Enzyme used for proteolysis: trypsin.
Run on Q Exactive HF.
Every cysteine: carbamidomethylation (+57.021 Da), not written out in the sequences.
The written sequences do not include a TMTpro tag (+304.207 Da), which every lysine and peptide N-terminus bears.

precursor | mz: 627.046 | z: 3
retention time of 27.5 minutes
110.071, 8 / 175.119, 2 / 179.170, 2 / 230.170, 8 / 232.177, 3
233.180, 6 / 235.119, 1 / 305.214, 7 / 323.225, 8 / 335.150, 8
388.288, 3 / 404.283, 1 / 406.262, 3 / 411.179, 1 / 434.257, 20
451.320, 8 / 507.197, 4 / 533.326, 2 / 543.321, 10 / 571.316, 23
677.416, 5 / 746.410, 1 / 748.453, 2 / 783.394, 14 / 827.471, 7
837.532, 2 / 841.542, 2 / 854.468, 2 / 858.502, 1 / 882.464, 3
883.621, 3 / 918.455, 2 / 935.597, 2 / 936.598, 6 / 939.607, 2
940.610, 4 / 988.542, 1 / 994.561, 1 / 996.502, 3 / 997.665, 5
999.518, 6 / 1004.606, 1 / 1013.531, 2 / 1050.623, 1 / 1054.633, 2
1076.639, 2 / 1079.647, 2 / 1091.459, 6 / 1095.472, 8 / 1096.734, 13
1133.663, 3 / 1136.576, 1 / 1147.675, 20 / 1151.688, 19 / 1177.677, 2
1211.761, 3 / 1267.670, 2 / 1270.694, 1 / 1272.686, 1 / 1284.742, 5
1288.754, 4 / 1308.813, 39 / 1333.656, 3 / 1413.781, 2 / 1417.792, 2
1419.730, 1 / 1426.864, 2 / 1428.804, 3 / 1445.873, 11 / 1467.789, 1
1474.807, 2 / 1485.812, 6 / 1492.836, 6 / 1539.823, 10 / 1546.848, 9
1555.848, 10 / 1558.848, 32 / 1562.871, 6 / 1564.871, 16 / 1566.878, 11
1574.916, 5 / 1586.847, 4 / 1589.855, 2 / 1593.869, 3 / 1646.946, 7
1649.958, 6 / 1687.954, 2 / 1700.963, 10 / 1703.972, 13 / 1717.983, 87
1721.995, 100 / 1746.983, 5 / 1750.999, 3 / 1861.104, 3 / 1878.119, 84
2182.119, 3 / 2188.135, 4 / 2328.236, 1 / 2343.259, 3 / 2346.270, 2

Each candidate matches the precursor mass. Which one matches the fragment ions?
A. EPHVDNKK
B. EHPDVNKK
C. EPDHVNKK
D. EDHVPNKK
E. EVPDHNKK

Candidate B: EHPDVNKK. Matched fragment ions of the b and y series: 9 for A, 13 for B, 10 for C, 8 for D and 9 for E.

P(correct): 99%
Marked peaks: 451.32 (y1), 883.62 (y2), 997.67 (y3), 1096.73 (y4), 1211.76 (y5), 1308.81 (y6), 1445.87 (y7), 434.26 (b1), 571.32 (b2), 783.39 (b4), 882.46 (b5), 996.50 (b6), 1428.80 (b7), 406.26 (a1), 543.32 (a2), 854.47 (a5), 858.50 (internal PDVNK), 110.07 (immonium H), 305.21 (cleaved tag)